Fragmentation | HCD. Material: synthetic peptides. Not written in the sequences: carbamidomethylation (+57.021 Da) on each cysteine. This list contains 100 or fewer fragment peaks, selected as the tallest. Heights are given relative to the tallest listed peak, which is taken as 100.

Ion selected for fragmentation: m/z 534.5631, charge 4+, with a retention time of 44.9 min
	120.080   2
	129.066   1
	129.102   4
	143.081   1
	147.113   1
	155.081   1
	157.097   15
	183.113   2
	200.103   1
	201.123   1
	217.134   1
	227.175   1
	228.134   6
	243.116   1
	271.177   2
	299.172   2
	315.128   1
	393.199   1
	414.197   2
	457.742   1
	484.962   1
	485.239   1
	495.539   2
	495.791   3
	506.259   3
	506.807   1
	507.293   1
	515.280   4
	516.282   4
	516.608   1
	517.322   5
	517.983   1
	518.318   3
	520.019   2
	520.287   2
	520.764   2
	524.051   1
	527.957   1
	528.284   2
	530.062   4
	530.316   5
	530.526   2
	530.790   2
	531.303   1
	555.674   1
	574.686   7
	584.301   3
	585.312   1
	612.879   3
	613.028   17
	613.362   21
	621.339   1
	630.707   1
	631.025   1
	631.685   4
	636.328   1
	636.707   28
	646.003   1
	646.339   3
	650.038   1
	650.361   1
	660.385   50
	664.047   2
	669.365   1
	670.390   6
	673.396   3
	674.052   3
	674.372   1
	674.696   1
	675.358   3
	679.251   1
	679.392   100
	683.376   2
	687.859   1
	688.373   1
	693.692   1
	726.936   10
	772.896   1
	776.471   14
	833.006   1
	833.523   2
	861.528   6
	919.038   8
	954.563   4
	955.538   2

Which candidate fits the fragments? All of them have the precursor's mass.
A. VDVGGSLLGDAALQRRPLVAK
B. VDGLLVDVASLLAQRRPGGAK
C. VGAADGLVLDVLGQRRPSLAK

Select C (VGAADGLVLDVLGQRRPSLAK). b and y ions with a match: 2 for A, 2 for B and 24 for C.

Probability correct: 0.99
Marked peaks: y20^3+ (679.392), y19^3+ (660.385), y18^3+ (636.707), y17^3+ M+1 (613.362), y17^3+ (613.028), b2 (157.097), y14^2+ (776.471), y13^2+ (726.936), y17^2+ (919.038), y16^3+ (574.686), y12^2+ (670.390), y16^2+ (861.528), b3 (228.134), precursor-18^4+ M+1 (530.316), y18^2+ (954.563), a2 (129.102), precursor-18^4+ (530.062), y19^4+ M+1 (495.791), y11^2+ (612.879), b7 (584.301), y14^3+ M+1 (518.318), b4 (299.172), b8 (683.376), y19^4+ (495.539), b5 (414.197), a4 (271.177), GAA internal (200.103), y14^3+ (517.983), AA internal (143.081), GAAD internal (315.128), GA internal (129.066), y15^3+ (555.674), y15^2+ (833.006), y1 (147.113), y2-17 (201.123), y13^3+ (484.962), y9^2+ (506.807)